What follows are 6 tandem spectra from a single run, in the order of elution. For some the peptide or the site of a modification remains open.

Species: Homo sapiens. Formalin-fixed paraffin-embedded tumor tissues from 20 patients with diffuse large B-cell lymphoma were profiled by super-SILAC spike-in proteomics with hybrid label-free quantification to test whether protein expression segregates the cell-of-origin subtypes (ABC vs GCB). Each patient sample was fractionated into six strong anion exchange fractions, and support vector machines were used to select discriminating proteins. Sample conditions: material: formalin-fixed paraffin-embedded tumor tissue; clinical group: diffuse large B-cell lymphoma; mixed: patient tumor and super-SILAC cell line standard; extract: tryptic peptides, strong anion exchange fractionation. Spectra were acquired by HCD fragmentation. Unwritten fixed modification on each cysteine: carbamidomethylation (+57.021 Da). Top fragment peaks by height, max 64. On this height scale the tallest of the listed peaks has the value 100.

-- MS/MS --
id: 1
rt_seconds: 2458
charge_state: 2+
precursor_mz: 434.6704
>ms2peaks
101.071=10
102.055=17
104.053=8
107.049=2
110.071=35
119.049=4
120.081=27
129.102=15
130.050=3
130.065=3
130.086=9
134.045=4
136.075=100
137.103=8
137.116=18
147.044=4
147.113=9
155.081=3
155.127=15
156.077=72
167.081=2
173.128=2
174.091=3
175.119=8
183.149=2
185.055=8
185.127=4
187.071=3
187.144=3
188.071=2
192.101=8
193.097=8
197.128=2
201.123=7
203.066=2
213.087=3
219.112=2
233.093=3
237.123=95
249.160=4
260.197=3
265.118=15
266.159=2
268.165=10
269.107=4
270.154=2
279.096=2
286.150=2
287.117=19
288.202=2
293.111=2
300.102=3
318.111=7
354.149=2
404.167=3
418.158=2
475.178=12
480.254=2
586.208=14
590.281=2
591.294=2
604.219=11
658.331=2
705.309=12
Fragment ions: [(136.075, "imm Y"), (237.123, "a2"), (156.077, "y1"), (110.071, "imm H"), (287.117, "y2"), (102.055, "imm E"), (265.118, "b2"), (586.208, "y5-H2O"), (475.178, "y4"), (604.219, "y5"), (104.053, "imm M"), (318.111, "EGM internal"), (269.107, "y2-H2O"), (187.071, "EG internal"), (300.102, "EGM-H2O internal"), (418.158, "y3"), (293.111, "YE internal")]
Match: TYEGMMH
Chance of being right: 98%
Chemical formula: C36H53N9O12S2 | Cleavages seen: 5 of 6 | Source protein: Acyl-protein thioesterase 1 (LYPLA1, O75608) | Taxon: Homo sapiens | Measured neutral mass: 867.326 Da | Residues whose order the peaks leave open: T1-Y2

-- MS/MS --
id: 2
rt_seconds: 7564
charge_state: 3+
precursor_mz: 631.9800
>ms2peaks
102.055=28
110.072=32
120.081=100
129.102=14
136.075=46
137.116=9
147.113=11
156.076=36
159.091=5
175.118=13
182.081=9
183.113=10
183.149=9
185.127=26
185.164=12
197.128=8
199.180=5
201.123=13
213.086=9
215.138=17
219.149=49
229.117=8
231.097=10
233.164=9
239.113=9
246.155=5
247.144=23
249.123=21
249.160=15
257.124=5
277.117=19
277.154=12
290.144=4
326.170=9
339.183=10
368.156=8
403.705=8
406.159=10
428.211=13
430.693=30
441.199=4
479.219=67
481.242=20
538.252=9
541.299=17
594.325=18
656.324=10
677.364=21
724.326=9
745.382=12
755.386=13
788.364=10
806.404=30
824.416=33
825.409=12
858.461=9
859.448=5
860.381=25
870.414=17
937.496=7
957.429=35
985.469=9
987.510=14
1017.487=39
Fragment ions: [(479.219, "y8^2"), (136.075, "imm Y"), (156.076, "y1"), (957.429, "y8"), (824.416, "b7"), (110.072, "imm H"), (430.693, "y7^2"), (806.404, "b7-H2O"), (102.055, "imm E"), (860.381, "y7"), (677.364, "b6-H2O"), (481.242, "b4"), (594.325, "b5"), (339.183, "b6-H2O^2"), (239.113, "b2"), (326.170, "PLD internal"), (538.252, "PPLDD internal"), (403.705, "b7-H2O^2"), (368.156, "b3"), (937.496, "b8"), (257.124, "y2"), (441.199, "PLDD internal")]
Match: HTEILTELPPLDDYTH
Chance of being right: 99%
Chemical formula: C85H128N20O29 | Cleavages seen: 9 of 15 | Source protein: Mothers against decapentaplegic homolog 2 (SMAD2, Q15796) | Taxon: Homo sapiens | Measured neutral mass: 1892.918 Da | Residues whose order the peaks leave open: H1-T2, T6-E7, P10-Y14

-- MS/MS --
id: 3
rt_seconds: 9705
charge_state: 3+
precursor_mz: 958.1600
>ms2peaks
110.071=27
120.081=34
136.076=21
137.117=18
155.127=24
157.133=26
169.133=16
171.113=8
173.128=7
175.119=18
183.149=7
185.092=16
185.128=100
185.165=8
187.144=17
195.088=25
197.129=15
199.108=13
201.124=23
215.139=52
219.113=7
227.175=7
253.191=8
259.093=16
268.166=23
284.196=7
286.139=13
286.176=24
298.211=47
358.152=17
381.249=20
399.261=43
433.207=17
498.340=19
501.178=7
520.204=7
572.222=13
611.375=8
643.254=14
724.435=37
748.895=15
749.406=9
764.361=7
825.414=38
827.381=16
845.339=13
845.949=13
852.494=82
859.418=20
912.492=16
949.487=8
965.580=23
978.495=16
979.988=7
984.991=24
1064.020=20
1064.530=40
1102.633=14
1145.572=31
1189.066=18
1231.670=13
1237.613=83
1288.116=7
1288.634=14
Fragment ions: [(185.128, "b2"), (1237.613, "y22^2"), (852.494, "y8"), (215.139, "LT internal"), (298.211, "b3"), (399.261, "b4"), (1064.530, "y19^2 iso1"), (724.435, "y6"), (1145.572, "y20^2"), (110.071, "imm H"), (157.133, "a2"), (286.176, "ALT internal"), (268.166, "ALT-H2O internal"), (965.580, "y9"), (136.076, "imm Y"), (1064.020, "y19^2"), (381.249, "b4-H2O"), (498.340, "y4"), (1189.066, "y21^2"), (175.119, "y1"), (187.144, "LT-CO internal"), (185.092, "PS internal"), (197.129, "LT-H2O internal"), (1102.633, "y10"), (845.949, "y15^2"), (1231.670, "y11"), (286.139, "TPS internal"), (199.108, "TP internal"), (171.113, "IG internal"), (227.175, "IL internal"), (520.204, "PSYGD internal"), (1288.116, "y23^2")]
Match: LALTPSYGDTYTCVVEHIGAPEPILR
Chance of being right: 99%
Chemical formula: C129H202N32O40S | Cleavages seen: 14 of 25 | Measured neutral mass: 2871.458 Da | Residues whose order the peaks leave open: L1-A2, G8-Y11, T12-V15, G19-A20, P21-E22, P23-L25

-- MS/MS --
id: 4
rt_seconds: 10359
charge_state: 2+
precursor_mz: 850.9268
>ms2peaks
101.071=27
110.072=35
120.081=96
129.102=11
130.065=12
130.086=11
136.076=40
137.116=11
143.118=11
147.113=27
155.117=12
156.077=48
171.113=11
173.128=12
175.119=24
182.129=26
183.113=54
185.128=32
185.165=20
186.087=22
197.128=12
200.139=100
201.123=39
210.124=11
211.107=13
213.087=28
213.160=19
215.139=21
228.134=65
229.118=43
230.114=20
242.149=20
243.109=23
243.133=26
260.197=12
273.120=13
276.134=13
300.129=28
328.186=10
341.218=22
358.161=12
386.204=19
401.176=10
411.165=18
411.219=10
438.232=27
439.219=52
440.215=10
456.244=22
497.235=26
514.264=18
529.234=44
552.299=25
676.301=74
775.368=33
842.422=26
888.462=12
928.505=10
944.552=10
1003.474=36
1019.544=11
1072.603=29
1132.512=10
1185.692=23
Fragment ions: [(200.139, "a2"), (120.081, "imm F"), (676.301, "y6"), (228.134, "b2"), (439.219, "b4-NH3"), (156.077, "y1"), (529.234, "y5"), (229.118, "LD internal"), (201.123, "LD-CO internal"), (1003.474, "y9"), (110.072, "imm H"), (775.368, "y7"), (300.129, "y3"), (438.232, "b4-H2O"), (101.071, "a1"), (243.133, "LE internal"), (842.422, "precursor-NH3^2"), (552.299, "b5-NH3"), (243.109, "y2"), (341.218, "b3"), (456.244, "b4"), (186.087, "QG internal"), (215.139, "LE-CO internal"), (230.114, "TQ internal"), (185.165, "VL-CO internal"), (213.160, "VL internal"), (411.165, "y4-NH3"), (211.107, "b2-NH3"), (273.120, "QGS internal"), (888.462, "y8"), (358.161, "DLE internal"), (210.124, "b2-H2O"), (1132.512, "y10"), (328.186, "VLD internal")]
Match: QVLDLEDLVFTQGSH
Chance of being right: 99%
Chemical formula: C75H117N19O26 | Cleavages seen: 12 of 14 | Source protein: U5 small nuclear ribonucleoprotein 200 kDa helicase (SNRNP200, O75643) | Taxon: Homo sapiens | Measured neutral mass: 1699.839 Da | Residues whose order the peaks leave open: Q1-V2, T11-Q12

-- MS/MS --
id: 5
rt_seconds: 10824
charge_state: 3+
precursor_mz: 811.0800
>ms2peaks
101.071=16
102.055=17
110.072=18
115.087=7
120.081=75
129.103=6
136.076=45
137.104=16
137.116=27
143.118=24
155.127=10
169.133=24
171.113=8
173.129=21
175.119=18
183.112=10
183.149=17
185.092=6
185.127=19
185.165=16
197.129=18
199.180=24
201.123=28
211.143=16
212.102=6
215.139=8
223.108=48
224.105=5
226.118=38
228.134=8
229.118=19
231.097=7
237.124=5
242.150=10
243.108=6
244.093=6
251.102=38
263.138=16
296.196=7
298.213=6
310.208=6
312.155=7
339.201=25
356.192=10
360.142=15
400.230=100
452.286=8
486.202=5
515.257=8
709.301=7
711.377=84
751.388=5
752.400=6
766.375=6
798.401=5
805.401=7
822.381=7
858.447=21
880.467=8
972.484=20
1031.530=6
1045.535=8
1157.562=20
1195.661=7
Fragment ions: [(400.230, "y3"), (711.377, "y6"), (120.081, "imm F"), (223.108, "a2"), (136.076, "imm Y"), (226.118, "PQ internal"), (251.102, "b2"), (201.123, "VT internal"), (339.201, "LPQ internal"), (169.133, "PV-CO internal"), (173.129, "VT-CO internal"), (858.447, "y7"), (972.484, "y8"), (1157.562, "y10"), (197.129, "PV internal"), (175.119, "y1"), (183.149, "LP-CO internal"), (102.055, "imm E"), (211.143, "LP internal"), (101.071, "imm Q"), (263.138, "YV internal"), (360.142, "TEE internal"), (183.112, "VT-H2O internal"), (356.192, "y6^2"), (242.150, "QL internal"), (515.257, "y4"), (228.134, "IN internal"), (452.286, "LPQL internal"), (709.301, "b6"), (312.155, "PVD internal"), (231.097, "TE internal"), (822.381, "b7")]
Match: SYVTEELPQLINANFPVDPQR picked at isotope +1
Chance of being right: 85%
Next best: SYVTEELPQ(+0.98)LINANFPVDPQR - 5%
A deamidated peptide is hard to tell from a heavier isotope of the unmodified one.
Chemical formula: C109H168N28O35 | Cleavages seen: 10 of 20 | Source protein: S-formylglutathione hydrolase (ESD, P10768) | Taxon: Homo sapiens | Measured neutral mass: 2430.218 Da (M+1 peak) | Residues whose order the peaks leave open: S1-Y2, V3-E6, P8-I11, N12-A13, P16-V17, P19-Q20

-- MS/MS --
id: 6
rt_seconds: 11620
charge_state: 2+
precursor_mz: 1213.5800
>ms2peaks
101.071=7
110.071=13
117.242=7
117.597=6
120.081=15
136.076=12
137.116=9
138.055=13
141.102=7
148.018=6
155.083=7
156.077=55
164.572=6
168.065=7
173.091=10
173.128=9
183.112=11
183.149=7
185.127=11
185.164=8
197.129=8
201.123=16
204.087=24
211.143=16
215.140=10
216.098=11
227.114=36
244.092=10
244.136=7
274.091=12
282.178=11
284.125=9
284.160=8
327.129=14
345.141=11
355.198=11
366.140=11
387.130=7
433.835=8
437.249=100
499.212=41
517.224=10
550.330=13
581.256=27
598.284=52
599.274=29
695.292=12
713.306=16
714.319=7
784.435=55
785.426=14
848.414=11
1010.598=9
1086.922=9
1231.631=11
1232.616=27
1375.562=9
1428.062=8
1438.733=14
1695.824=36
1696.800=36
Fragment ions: [(437.249, "y4"), (784.435, "y7"), (156.077, "y1"), (598.284, "b6-H2O"), (499.212, "b5-H2O"), (1695.824, "y15"), (227.114, "y2"), (599.274, "b6-NH3"), (201.123, "TV internal"), (713.306, "b7-H2O"), (211.143, "LP internal"), (120.081, "imm F"), (327.129, "TEN-H2O internal"), (1438.733, "y13"), (110.071, "imm H"), (550.330, "y5"), (345.141, "TEN internal"), (848.414, "y15^2"), (282.178, "PLA internal"), (183.112, "TV-H2O internal"), (216.098, "NT internal"), (185.127, "LA internal"), (244.092, "EN internal"), (517.224, "b5"), (173.091, "b2"), (215.140, "TL internal"), (284.125, "b3-H2O"), (1010.598, "y9"), (173.128, "TV-CO internal"), (197.129, "TL-H2O internal"), (155.083, "b2-H2O"), (183.149, "LP-CO internal")]
Match: ATENTVN(+0.98)PCPDDTLISFLPLAH
Chance of being right: 80%
Next best: ATENTVNPCPDDTLISFLPLAH picked at isotope +1 - 10%
A deamidated peptide is hard to tell from a heavier isotope of the unmodified one.
Source protein: Long-chain-fatty-acid--CoA ligase 1 (ACSL1, P33121) | Taxon: Homo sapiens | Measured neutral mass: 2425.145 Da